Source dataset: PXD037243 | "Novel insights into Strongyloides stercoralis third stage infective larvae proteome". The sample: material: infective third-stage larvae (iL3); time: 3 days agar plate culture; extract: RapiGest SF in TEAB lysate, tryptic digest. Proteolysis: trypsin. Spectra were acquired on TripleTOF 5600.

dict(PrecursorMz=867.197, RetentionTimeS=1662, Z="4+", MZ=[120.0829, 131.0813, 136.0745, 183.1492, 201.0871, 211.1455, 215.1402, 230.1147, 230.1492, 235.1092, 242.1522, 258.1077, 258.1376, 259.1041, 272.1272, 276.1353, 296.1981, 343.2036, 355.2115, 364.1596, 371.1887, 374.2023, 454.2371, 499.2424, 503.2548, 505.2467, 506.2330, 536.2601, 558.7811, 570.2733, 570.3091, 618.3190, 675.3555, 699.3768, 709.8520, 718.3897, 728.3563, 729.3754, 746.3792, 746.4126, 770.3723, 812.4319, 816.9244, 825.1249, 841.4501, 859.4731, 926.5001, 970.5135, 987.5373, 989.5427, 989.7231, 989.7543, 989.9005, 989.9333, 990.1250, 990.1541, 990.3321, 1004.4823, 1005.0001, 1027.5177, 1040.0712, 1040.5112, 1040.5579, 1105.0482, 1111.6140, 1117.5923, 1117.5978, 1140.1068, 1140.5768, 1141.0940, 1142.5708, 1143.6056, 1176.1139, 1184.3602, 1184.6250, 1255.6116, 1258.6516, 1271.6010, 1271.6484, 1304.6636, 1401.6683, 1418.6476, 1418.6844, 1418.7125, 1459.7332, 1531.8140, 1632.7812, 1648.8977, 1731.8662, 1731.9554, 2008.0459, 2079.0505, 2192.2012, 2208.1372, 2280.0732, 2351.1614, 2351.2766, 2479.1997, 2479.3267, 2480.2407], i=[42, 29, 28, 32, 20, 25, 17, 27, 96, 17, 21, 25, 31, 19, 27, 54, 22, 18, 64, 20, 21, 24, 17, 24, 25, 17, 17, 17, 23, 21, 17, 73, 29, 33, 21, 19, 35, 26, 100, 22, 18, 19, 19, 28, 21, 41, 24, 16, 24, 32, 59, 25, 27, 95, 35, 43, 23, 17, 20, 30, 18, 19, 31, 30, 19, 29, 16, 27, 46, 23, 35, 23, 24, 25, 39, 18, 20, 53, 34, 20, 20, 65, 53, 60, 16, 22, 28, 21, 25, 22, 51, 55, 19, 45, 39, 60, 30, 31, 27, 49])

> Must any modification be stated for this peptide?
Yes, it has carbamidomethylation on C27.

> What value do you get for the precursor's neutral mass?
The m/z less the proton mass (1.00728), all multiplied by 4, is 3464.759 Da.

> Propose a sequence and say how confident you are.
FQSAAIGALQEAAEAYLVTLFEDTNLC[Carbamidomethyl]AIHAK (99%)

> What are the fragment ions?
Imm-F 120.08, Imm-Y 136.07, SAA internal 230.11, AIG internal 242.15, b2-NH3 259.10, EAA internal 272.13, b2 276.14, y3 355.21, b5 505.25, b6 618.32, b7 675.36, y6 699.38, y12++ 709.85, a8 718.39, b8-NH3 729.38, b8 746.38, y7 812.43, y14++ 816.92, b9-H2O 841.45, b9 859.47, y8 926.50, b10-NH3 970.51, b10 987.54, y9 1027.52, y10 1142.57, b13 1258.65, y11 1271.60, y12-NH3 1401.67, y12 1418.68, y14 1632.78, y15 1731.87, y17 2008.05, y18 2079.05, y19 2208.14, y22 2479.20

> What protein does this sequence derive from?
Histone H3 (A0A0K0E5L9), residues 85 to 116.